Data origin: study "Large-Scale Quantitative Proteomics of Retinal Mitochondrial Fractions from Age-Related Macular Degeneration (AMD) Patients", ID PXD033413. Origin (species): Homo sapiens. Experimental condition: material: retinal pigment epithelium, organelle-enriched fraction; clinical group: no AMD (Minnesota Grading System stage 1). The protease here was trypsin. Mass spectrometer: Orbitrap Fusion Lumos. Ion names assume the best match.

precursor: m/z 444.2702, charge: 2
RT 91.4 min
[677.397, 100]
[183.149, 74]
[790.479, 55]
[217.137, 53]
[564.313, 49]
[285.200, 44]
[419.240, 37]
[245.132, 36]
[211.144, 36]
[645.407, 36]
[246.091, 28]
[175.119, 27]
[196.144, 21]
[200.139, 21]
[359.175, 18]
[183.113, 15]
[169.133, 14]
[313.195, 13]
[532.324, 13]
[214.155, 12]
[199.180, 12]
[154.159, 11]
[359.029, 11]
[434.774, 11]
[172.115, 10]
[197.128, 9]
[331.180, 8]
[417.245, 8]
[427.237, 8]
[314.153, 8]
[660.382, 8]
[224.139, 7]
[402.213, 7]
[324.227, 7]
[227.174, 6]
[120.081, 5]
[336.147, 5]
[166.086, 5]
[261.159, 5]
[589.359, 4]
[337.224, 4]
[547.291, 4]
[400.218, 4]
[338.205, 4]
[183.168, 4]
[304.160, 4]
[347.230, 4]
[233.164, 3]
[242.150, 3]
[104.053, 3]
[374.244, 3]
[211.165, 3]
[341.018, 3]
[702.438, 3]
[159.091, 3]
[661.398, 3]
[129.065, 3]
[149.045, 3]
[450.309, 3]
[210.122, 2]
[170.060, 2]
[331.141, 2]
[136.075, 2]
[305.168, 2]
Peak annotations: 677.397 y5 | 183.149 a2 | 790.479 y6 | 564.313 y4 | 211.144 b2 | 175.119 y1 | 199.180 internal LL-CO | 417.245 y3 | 324.227 b3 | 227.174 internal LL | 120.081 immonium F | 261.159 internal LF | 547.291 y4-NH3 | 400.218 y3-NH3 | 304.160 y2 | 233.164 internal LF-CO | 374.244 internal LLF
Proposed sequence: PLLFLER
Match confidence: 99%
Modifications: none
Calculated mass: 886.5276 Da
Bonds covered: 6 of 6
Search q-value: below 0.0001
Source protein: E3 ubiquitin-protein ligase AMFR (AMFR, Q9UKV5)
Order not fixed by the main ion series: none